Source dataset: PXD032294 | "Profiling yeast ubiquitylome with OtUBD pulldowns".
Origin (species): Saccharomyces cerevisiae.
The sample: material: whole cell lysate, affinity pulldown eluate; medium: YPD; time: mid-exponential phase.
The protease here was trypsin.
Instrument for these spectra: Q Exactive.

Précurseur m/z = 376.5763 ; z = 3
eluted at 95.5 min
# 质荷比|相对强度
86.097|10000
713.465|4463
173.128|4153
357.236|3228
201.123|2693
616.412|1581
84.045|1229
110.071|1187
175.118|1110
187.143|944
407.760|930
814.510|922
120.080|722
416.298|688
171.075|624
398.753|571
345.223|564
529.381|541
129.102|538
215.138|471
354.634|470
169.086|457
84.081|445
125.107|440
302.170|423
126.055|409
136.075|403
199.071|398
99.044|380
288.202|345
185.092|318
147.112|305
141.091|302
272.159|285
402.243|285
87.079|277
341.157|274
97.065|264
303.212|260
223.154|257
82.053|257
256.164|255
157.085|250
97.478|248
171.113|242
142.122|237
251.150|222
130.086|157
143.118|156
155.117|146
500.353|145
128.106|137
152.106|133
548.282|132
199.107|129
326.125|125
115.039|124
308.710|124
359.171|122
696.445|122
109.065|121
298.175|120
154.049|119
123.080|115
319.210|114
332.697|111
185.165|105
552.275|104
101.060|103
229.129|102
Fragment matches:
ion	m/z
y1+ +R	175.12
y2+ +K	303.21
y3+ +L	416.30
y4+ +I	529.38
y5+ +S	616.41
y5++	308.71
y6+ +P	713.47
y6++	357.24
y7+ +T	814.51
y7++	407.76
b2+ +LS	201.12
y6-NH3+	696.45
y7-H2O++	398.75
a2+	173.13
TP-CO internal	171.11
PS internal	185.09
LT-CO internal	187.14
TP internal	199.11
LT internal	215.14
PSI internal	298.18
SLT internal	302.17
imm. K-NH3	84.08
imm. L/I	86.10
Top hit: LSLTPSILKR (confidence 99%)
Modified residues: none | Precursor mass error: -0.3 ppm | Share of listed intensity explained: 71% | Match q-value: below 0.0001 | Source protein: Cullin-3 (CUL3, P53202) | Organism: Saccharomyces cerevisiae | Neutral mass: 1126.707 Da | Stretches of unproven order: L1-S2